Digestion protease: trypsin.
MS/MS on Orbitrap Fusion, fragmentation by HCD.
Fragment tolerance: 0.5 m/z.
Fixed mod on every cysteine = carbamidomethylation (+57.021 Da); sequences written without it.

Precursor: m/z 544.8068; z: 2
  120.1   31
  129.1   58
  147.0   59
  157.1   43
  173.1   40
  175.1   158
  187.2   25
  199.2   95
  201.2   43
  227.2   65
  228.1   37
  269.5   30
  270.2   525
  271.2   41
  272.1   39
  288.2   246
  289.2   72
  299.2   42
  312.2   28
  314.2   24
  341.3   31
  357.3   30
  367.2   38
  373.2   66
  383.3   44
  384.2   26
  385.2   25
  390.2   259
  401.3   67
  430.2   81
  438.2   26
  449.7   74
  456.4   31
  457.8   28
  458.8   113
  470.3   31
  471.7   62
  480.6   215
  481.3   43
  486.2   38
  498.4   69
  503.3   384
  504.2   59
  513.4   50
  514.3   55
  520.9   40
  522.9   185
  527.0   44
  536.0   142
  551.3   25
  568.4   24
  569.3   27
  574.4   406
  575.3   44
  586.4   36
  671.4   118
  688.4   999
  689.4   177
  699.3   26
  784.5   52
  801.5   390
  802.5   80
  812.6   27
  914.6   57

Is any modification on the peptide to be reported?
No modification to report.

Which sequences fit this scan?
SSLLNALTNR
Conf.: probable, 90%
Close rivals: SSLINALTNR (outside chance, 10%)
I/L variants: identical fragment masses.

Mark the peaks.
147.0	a2+
175.1	b2+ or y1+
270.2	b3-H2O+
288.2	b3+
289.2	y2+
383.3	b4-H2O+
390.2	y3+
401.3	b4+
486.2	y4-NH3+
503.3	y4+
504.2	y4+ isotope
536.0	parent-H2O++
568.4	b6-H2O+
569.3	b6-NH3+
574.4	y5+
575.3	y5+ isotope
586.4	b6+
671.4	y6-NH3+ or a7+
688.4	y6+
689.4	y6+ isotope
784.5	y7-NH3+
801.5	y7+
802.5	y7+ isotope

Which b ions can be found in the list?
b3, b4 and b6.

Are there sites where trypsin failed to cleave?
No site was missed.

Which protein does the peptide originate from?
Probable GTP-binding protein EngB (yihA, A0ABU5LSZ8, Sphingomonas sanguinis), residues 63 to 72 (not unique: other genes encoding it, 1).